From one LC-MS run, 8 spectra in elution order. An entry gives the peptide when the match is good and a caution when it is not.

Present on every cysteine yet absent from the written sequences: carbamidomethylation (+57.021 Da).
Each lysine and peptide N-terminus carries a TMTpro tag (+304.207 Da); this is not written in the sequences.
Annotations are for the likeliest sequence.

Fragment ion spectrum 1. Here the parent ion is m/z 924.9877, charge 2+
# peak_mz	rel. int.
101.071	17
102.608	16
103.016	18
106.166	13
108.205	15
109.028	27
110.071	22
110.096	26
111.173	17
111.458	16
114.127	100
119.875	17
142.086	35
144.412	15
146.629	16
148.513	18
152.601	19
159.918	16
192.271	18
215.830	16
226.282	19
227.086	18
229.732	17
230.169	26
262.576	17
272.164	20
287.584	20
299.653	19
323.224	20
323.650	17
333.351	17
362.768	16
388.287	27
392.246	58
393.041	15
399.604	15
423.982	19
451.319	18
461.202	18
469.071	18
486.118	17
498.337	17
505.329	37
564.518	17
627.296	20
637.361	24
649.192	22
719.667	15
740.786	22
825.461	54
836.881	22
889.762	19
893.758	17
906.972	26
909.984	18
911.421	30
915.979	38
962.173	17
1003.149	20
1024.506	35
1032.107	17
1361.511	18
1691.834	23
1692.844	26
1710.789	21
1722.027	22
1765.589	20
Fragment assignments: 392.246: b_1; 451.319: y_1; 505.329: b_2; 825.461: y_5; 911.421: b_4; 915.979: parent-H2O^2+; 1024.506: b_5
Candidate sequences:
1) SIYY[Phospho]ITGESK 0.55
2) SIY[Phospho]YITGESK 0.45
Positional isomers that this scan does not fully resolve.

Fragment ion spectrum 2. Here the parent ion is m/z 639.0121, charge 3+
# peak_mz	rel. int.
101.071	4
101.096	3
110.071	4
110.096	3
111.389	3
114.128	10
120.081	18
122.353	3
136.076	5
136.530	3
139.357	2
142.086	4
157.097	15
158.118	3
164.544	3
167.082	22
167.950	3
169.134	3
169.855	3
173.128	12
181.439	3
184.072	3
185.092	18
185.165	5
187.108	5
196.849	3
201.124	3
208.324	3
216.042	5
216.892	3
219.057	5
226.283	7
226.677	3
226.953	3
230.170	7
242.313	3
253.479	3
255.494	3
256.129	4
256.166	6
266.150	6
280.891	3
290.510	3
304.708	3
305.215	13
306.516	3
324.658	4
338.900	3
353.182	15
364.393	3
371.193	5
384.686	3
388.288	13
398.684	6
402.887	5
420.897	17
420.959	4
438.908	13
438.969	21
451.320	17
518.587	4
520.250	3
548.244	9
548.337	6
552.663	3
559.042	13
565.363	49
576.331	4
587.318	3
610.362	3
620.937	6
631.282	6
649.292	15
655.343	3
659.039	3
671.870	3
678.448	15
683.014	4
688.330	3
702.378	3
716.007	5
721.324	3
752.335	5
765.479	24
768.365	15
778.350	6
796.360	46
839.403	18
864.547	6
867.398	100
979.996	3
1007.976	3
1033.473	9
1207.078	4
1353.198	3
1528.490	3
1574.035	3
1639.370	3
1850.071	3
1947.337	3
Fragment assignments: 120.081: imm F; 136.076: imm Y; 157.097: int. PS-CO; 167.082: int. PS-H2O; 173.128: int. SL-CO; 185.092: int. PS; 187.108: int. SV; 201.124: int. SL; 216.042: imm Y(ph); 256.129: int. APS; 305.215: whole tag; 371.193: int. PSVS; 451.320: y_1; 520.250: a_1; 548.244: b_1; 548.337: y_2-NH3; 565.363: y_2; 631.282: b_2-H2O; 649.292: b_2; 678.448: y_3; 765.479: y_4; 768.365: a_3; 778.350: b_3-H2O; 796.360: b_3; 839.403: a_4; 864.547: y_5; 867.398: b_4; 1033.473: b_6-H2O
Candidate sequences:
1) Y[Phospho]TFAPSVSLNK 0.99

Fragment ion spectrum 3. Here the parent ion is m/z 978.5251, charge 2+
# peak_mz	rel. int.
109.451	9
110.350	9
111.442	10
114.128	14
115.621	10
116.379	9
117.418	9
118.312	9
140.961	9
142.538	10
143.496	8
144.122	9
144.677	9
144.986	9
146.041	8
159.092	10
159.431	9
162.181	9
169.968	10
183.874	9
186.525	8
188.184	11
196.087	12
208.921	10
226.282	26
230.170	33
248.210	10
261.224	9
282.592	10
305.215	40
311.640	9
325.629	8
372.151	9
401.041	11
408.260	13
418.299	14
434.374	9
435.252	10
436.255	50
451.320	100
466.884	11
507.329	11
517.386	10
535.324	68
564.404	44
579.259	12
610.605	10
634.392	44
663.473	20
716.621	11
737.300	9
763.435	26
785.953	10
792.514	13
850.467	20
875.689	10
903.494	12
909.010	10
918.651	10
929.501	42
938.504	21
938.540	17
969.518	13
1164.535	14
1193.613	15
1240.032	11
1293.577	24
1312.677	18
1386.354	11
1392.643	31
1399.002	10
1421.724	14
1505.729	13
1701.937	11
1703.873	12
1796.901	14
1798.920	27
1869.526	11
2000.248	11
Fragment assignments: 305.215: whole tag; 408.260: a_1; 436.255: b_1; 451.320: y_1; 507.329: a_2; 535.324: b_2; 564.404: y_2; 634.392: b_3; 663.473: y_3; 763.435: b_4; 792.514: y_4; 850.467: b_5; 903.494: b_6-H2O; 969.518: parent-H2O^2+; 1164.535: b_7; 1193.613: y_7; 1293.577: b_8; 1392.643: b_9; 1421.724: y_9; 1505.729: b_10
Candidate sequences:
1) MVVESAY[Phospho]EVIK 0.99

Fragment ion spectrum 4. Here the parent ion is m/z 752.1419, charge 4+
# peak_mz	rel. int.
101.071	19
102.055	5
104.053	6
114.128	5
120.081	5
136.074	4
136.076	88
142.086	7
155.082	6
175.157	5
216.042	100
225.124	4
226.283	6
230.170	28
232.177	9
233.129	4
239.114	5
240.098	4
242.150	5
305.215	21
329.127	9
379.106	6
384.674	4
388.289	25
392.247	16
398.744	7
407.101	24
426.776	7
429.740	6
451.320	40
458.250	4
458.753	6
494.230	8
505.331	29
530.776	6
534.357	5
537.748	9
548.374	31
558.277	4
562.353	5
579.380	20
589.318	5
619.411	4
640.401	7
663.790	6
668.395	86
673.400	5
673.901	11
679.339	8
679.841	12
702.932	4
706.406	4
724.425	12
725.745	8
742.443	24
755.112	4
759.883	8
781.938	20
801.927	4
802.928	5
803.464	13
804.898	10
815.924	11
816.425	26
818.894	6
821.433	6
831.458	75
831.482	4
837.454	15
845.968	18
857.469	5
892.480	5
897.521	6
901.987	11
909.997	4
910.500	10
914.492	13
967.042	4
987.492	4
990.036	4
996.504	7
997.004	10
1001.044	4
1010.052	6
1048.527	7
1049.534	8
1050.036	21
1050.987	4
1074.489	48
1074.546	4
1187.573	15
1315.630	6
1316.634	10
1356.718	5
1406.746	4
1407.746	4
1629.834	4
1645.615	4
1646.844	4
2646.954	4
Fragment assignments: 101.071: imm Q; 136.076: imm Y; 216.042: imm Y(ph); 242.150: int. IQ; 305.215: whole tag; 379.106: int. YY[Phospho]-CO; 392.247: b_1; 407.101: int. YY[Phospho]; 451.320: y_1; 505.331: b_2; 534.357: int. TK; 562.353: y_2-NH3; 579.380: y_2; 640.401: a_3; 668.395: b_3; 673.901: y_6^2+; 706.406: int. DTKG; 724.425: y_7^2+; 742.443: y_3; 781.938: y_8^2+; 803.464: a_4; 831.458: b_4; 837.454: y_9-NH3^2+; 845.968: y_9^2+; 857.469: y_4; 909.997: y_10^2+; 914.492: y_5; 1074.489: b_5; 1187.573: b_6; 1315.630: b_7; 1316.634: b_7 13C
Candidate sequences:
1) SLYYY[Phospho]IQQDTKGDYQK 0.98

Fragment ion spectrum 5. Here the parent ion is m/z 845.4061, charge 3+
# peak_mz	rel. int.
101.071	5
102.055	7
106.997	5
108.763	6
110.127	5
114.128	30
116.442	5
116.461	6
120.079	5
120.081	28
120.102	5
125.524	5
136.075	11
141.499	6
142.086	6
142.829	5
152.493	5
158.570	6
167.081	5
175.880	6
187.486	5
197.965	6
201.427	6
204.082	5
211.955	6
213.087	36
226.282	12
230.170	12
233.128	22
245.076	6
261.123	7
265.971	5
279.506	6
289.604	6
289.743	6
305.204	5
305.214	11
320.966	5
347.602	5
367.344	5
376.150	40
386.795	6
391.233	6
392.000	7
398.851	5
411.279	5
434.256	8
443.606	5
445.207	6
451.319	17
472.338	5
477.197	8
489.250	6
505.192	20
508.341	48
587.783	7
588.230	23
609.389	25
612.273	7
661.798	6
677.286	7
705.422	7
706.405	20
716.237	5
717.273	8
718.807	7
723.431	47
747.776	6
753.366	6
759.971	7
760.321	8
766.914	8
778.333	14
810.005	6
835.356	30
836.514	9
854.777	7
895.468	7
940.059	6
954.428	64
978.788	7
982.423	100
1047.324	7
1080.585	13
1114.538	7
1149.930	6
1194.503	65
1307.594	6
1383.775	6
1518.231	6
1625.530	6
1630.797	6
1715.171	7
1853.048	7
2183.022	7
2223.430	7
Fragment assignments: 102.055: imm E; 120.081: imm F; 136.075: imm Y; 213.087: int. PD; 233.128: int. PY-CO; 245.076: int. DE; 261.123: int. PY; 305.214: whole tag; 376.150: int. DPY; 434.256: b_1; 451.319: y_1; 505.192: int. PYDE; 508.341: y_2; 588.230: int. PDPYD; 609.389: y_3; 677.286: b_2; 705.422: y_4-H2O; 706.405: y_4-NH3; 717.273: int. PDPYDE; 723.431: y_4; 760.321: b_3-H2O; 778.333: b_3; 835.356: b_4; 836.514: y_5; 954.428: a_5; 982.423: b_5; 1080.585: y_7; 1194.503: b_7
Candidate sequences:
1) EY[Phospho]TGFPDPYDELNTGK 0.99

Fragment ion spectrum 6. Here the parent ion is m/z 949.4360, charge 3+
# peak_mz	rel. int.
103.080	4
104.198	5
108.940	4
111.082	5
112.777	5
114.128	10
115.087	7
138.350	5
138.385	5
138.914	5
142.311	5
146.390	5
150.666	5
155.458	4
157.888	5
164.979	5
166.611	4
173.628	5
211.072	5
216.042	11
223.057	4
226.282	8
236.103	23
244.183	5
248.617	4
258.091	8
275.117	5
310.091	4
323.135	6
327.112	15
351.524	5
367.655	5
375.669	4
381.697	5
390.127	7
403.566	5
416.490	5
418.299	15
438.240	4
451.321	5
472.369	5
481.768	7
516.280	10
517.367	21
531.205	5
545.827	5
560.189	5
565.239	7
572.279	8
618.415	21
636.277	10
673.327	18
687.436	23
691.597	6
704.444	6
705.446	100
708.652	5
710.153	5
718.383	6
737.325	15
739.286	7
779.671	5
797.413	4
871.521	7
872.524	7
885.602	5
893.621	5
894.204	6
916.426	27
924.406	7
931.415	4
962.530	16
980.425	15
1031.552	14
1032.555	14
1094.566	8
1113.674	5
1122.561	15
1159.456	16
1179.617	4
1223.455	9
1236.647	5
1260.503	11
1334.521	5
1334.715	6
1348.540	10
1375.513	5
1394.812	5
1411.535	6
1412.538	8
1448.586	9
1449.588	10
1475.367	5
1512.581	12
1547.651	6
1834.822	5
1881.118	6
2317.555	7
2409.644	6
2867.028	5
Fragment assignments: 216.042: imm Y(ph); 418.299: b_1; 517.367: b_2; 531.205: int. PCCI; 565.239: y_4; 572.279: y_5-CH4SO; 618.415: b_3; 636.277: y_5; 673.327: y_6-CH4SO; 687.436: b_4-H2O; 705.446: b_4; 737.325: y_6; 916.426: y_8-CH4SO; 962.530: b_6; 980.425: y_8; 1094.566: a_7; 1122.561: b_7; 1159.456: y_9-CH4SO; 1223.455: y_9; 1260.503: y_10-CH4SO; 1334.715: b_9; 1411.535: y_11; 1412.538: y_11 13C; 1448.586: y_12-CH4SO; 1449.588: y_12-CH4SO 13C; 1512.581: y_12; 1547.651: y_13-CH4SO
Candidate sequences:
1) LVTSPCCIVTSTY[Phospho]GWTANM[Oxidation]ER 0.99

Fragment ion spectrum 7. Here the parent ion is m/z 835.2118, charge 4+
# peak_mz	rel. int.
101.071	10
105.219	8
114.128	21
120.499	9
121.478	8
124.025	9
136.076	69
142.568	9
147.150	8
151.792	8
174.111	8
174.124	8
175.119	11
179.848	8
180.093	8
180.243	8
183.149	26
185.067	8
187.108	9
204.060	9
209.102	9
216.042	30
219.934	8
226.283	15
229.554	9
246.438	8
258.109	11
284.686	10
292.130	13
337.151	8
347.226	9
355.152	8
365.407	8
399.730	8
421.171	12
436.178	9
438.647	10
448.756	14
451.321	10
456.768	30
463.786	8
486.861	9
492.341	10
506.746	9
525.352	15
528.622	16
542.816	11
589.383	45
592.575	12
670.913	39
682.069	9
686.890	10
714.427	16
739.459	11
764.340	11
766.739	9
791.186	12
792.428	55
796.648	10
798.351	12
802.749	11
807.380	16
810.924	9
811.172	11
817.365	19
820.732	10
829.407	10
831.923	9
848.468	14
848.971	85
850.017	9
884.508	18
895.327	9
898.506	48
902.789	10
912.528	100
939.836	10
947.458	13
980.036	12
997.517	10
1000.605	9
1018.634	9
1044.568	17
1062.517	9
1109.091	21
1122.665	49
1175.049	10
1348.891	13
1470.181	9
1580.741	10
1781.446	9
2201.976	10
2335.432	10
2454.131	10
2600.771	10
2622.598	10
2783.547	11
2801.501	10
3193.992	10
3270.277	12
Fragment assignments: 101.071: imm Q; 136.076: imm Y; 175.119: y_1; 216.042: imm Y(ph); 399.730: y_7-NH3^2+; 421.171: int. YQE; 456.768: y_8^2+; 525.352: b_4^2+; 589.383: b_5^2+; 670.913: b_6^2+; 714.427: y_6; 792.428: b_7^2+; 848.971: b_8^2+; 898.506: b_9^2+; 912.528: y_8; 980.036: b_10^2+; 1122.665: y_10
Candidate sequences:
1) KLAQQYY[Phospho]LVYQEPIPTAQLVQR 0.95

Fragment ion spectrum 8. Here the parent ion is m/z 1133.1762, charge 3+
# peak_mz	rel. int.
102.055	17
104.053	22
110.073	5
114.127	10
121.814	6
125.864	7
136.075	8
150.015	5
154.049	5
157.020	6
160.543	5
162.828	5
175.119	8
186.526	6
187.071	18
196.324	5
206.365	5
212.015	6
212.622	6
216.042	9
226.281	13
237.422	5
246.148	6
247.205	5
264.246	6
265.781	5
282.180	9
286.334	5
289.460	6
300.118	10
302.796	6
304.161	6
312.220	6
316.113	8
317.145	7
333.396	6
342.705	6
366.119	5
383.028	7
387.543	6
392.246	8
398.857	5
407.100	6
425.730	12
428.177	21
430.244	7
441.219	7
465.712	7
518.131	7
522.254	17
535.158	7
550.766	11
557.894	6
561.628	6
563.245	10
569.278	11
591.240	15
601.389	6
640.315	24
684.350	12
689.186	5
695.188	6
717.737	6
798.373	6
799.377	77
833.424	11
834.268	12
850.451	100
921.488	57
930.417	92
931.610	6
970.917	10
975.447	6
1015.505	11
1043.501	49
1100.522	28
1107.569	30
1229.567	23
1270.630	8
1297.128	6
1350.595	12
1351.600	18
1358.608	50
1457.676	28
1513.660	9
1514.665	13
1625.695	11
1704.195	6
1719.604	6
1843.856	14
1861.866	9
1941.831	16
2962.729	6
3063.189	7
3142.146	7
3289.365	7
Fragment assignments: 102.055: imm E; 104.053: imm M; 110.073: imm H; 136.075: imm Y; 175.119: y_1; 187.071: int. GE; 216.042: imm Y(ph); 282.180: int. APL; 300.118: int. PSD; 304.161: y_2; 316.113: int. GEE; 392.246: b_1; 407.100: int. Y[Phospho]Y; 425.730: y_7^2+; 428.177: int. PSDQ; 441.219: y_3; 535.158: int. QY[Phospho]Y; 569.278: y_4; 640.315: y_5; 684.350: b_3; 799.377: b_4; 833.424: y_7-NH3; 834.268: int. PSDQY[Phospho]Y; 850.451: y_7; 921.488: y_8; 930.417: b_5; 970.917: y_15^2+; 1015.505: a_6; 1043.501: b_6; 1100.522: b_7; 1107.569: y_9; 1229.567: b_8; 1270.630: y_10; 1358.608: b_9; 1457.676: b_10; 1513.660: y_11; 1514.665: y_11 13C
Candidate sequences:
1) SYEDMIGEEVPSDQY[Phospho]YWAPLAQHER 0.65
2) SYEDMIGEEVPSDQYY[Phospho]WAPLAQHER 0.30
Positional isomers that this scan does not fully resolve.

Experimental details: Species sampled: Homo sapiens. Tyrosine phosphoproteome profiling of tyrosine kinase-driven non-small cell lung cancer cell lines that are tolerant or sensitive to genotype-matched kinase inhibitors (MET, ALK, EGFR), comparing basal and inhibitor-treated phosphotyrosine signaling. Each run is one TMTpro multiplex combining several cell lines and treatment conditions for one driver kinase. Urea lysis, reduction/alkylation, trypsin digestion, C18 desalting, TMTpro labelling and pooling, anti-phosphotyrosine (4G10, PT-66) immunoprecipitation plus Fe-NTA enrichment; 140-min C18 nanoLC gradient, DDA on Orbitrap Exploris 480. The sample: material: cultured cancer cells; medium: RPMI-1640 with 10% FBS; extract: phosphotyrosine peptide immunoprecipitation then Fe-NTA enrichment. The proteins had been digested by trypsin. Acquisition: HCD on Orbitrap Exploris 480.